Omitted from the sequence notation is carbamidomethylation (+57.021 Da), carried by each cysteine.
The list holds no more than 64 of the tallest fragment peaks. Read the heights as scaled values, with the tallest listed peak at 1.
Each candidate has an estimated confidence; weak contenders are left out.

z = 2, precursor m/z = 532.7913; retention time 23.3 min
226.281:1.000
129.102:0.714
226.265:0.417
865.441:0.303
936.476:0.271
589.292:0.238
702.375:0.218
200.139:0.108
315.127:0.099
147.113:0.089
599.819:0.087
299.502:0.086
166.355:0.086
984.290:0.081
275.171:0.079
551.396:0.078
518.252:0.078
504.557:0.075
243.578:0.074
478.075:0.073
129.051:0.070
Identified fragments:
y1+ 147.113
y3+ 275.171
y5+ 518.252
y6+ 589.292
y7+ 702.375
y8+ 865.441
y9+ 936.476
b2+ 200.139
y1-H2O+ 129.102
internal-AEN 315.127
Best hit: KAYLAENAGK
How sure: 0.99
Molecular formula: C47H77N13O15
Bond coverage: 7 of 9
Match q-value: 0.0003
Protein: Large ribosomal subunit protein bL28c (CHLRE_06g265800v5, A8HWS8)
Protein's organism: Chlamydomonas reinhardtii
Precursor neutral mass: 1063.568 Da
Order not fixed by the main ion series: E6-N7, A8-G9

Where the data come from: Species listed for the study: Synechocystis sp. PCC 6803 and Chlamydomonas reinhardtii. Conditions of this sample: extract: co-immunoprecipitation eluate, in-gel trypsin digest. Protease for the digest: trypsin. For these spectra the fragmentation method was HCD.